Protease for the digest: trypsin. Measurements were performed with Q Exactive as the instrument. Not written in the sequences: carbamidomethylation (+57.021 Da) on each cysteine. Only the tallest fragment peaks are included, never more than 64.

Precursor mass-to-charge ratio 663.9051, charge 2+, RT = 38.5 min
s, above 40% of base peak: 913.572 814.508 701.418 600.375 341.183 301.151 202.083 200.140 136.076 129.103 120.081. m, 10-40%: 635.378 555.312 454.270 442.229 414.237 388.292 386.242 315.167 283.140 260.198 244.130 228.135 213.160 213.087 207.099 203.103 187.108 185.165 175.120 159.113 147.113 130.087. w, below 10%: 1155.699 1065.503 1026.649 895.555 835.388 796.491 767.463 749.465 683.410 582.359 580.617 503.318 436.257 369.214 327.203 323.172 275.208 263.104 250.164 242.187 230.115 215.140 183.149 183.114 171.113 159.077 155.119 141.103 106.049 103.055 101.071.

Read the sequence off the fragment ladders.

The precursor at m/z 663.9051, charge 2+, has a neutral mass of 1325.796 Da.

y series, read from the C-terminus, starting from water plus a proton (19.018):
y1 147.113: +128.095 = K
y2 260.198: +113.085 = L/I
y3 388.292: +128.094 = K
y4 503.318: +115.026 = D
y5 600.375: +97.057 = P
y6 701.418: +101.043 = T
y7 814.508: +113.090 = L/I
y8 913.572: +99.064 = V
y9 1026.649: +113.077 = L/I
From the final y ion to the full peptide (MH+): 300.15 = a gap that this step does not resolve

b ladder from the N-terminus, baseline proton = 1.007:
b2 187.108: +186.101 = a mass that would fit S + V
b3 301.151: +114.043 = N
b4 414.237: +113.086 = L/I

What the steps support is [186.101 Da]NLVLTPDKLK; they leave the rest open. L stands for leucine or isoleucine, which have the same mass.

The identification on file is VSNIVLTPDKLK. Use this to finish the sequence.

186.101 Da is VS, whose residues add up to 186.100.
The peptide's calculated mass is 1325.792 Da.

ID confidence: 99%
Fragment ions: y1 +K at 147.113, y2 +L at 260.198, y3 +K at 388.292, y4 +D at 503.318, y5 +P at 600.375, y6 +T at 701.418, y7 +L at 814.508, y8 +V at 913.572, y9 +I at 1026.649, b2 +VS at 187.108, b3 +N at 301.151, b4 +I at 414.237, y1-H2O at 129.103, y1-NH3 at 130.087, y2-H2O at 242.187, y5-H2O at 582.359, y6-H2O at 683.410, y7-H2O at 796.491, y8-H2O at 895.555, b3-H2O at 283.140, a2 at 159.113, a4 at 386.242, internal-IV-CO at 185.165, internal-NI-CO at 200.140, internal-SN at 202.083, internal-PD at 213.087, internal-IV at 213.160, internal-LT at 215.140, internal-NI at 228.135, internal-DK at 244.130, internal-SNI at 315.167, internal-NIV at 327.203, internal-PDK at 341.183, internal-TPDK at 442.229, internal-PDKL at 454.270